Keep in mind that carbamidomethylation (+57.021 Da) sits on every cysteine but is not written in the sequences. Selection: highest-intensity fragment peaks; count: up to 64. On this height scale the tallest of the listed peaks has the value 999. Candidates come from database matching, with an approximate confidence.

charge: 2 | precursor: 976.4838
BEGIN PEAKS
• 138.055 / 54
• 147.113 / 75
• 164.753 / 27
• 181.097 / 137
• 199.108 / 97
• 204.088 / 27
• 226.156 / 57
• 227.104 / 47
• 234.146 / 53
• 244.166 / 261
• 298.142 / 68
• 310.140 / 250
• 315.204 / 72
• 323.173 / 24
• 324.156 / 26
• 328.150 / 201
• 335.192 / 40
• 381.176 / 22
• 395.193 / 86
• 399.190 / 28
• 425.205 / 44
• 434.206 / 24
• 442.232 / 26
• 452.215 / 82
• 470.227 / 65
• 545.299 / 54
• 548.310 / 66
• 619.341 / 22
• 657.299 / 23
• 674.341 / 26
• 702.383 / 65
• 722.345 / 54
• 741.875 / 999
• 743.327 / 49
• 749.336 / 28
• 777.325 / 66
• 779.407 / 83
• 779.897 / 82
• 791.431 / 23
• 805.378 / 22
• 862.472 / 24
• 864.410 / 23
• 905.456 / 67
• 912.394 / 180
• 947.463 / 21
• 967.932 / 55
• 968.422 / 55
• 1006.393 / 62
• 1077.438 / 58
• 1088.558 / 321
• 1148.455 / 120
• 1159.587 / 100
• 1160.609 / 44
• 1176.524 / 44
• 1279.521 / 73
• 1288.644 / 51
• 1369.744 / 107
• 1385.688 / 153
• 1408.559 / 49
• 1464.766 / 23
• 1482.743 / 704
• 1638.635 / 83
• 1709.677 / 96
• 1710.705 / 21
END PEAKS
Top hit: AAPTEPPEAPEATAAGGVTSK (99%)
PTMs: none
Formula: C83H134N22O32
Calculated monoisotopic mass: 1950.9535 Da
Precursor error: -0.2 ppm
Explained intensity: 64%
Cleavages seen: 13 of 20
Source protein: Triokinase/FMN cyclase (Tkfc, Q8VC30)
Protein positions: 352-372
Taxon: Mus musculus
Precursor neutral mass: 1950.953 Da
Peaks accounted for:
BEGIN PEAKS
• 138.055 / 54 (?)
• 147.113 / 75 (y1)
• 164.753 / 27 (?)
• 181.097 / 137 (int(PT-H2O))
• 199.108 / 97 (int(PT))
• 204.088 / 27 (?)
• 226.156 / 57 (?)
• 227.104 / 47 (int(EP))
• 234.146 / 53 (y2)
• 244.166 / 261 (?)
• 298.142 / 68 (int(PEA))
• 310.140 / 250 (int(PTE-H2O))
• 315.204 / 72 (?)
• 323.173 / 24 (b4-H2O)
• 324.156 / 26 (int(EPP))
• 328.150 / 201 (int(PTE))
• 335.192 / 40 (y3)
• 381.176 / 22 (?)
• 395.193 / 86 (int(PPEA))
• 399.190 / 28 (int(APTE))
• 425.205 / 44 (int(PTEP))
• 434.206 / 24 (?)
• 442.232 / 26 (a5)
• 452.215 / 82 (b5-H2O)
• 470.227 / 65 (b5)
• 545.299 / 54 (?)
• 548.310 / 66 (y6)
• 619.341 / 22 (y7)
• 657.299 / 23 (?)
• 674.341 / 26 (?)
• 702.383 / 65 (?)
• 722.345 / 54 (?)
• 741.875 / 999 (y16^2)
• 743.327 / 49 (?)
• 749.336 / 28 (?)
• 777.325 / 66 (?)
• 779.407 / 83 (?)
• 779.897 / 82 (?)
• 791.431 / 23 (y9)
• 805.378 / 22 (?)
• 862.472 / 24 (y10)
• 864.410 / 23 (b9)
• 905.456 / 67 (y19^2)
• 912.394 / 180 (?)
• 947.463 / 21 (?)
• 967.932 / 55 (?)
• 968.422 / 55 (?)
• 1006.393 / 62 (?)
• 1077.438 / 58 (?)
• 1088.558 / 321 (y12)
• 1148.455 / 120 (?)
• 1159.587 / 100 (y13)
• 1160.609 / 44 (?)
• 1176.524 / 44 (?)
• 1279.521 / 73 (?)
• 1288.644 / 51 (y14)
• 1369.744 / 107 (?)
• 1385.688 / 153 (y15)
• 1408.559 / 49 (?)
• 1464.766 / 23 (?)
• 1482.743 / 704 (y16)
• 1638.635 / 83 (?)
• 1709.677 / 96 (?)
• 1710.705 / 21 (?)
END PEAKS

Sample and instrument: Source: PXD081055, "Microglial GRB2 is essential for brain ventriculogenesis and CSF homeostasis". The sample originates from Mus musculus. Sample details: material: whole brain; genotype: wild type (Grb2 fl/fl control). The digestion used trypsin. The peptide ions were fragmented by HCD; the mass spectrometer was Q Exactive Plus.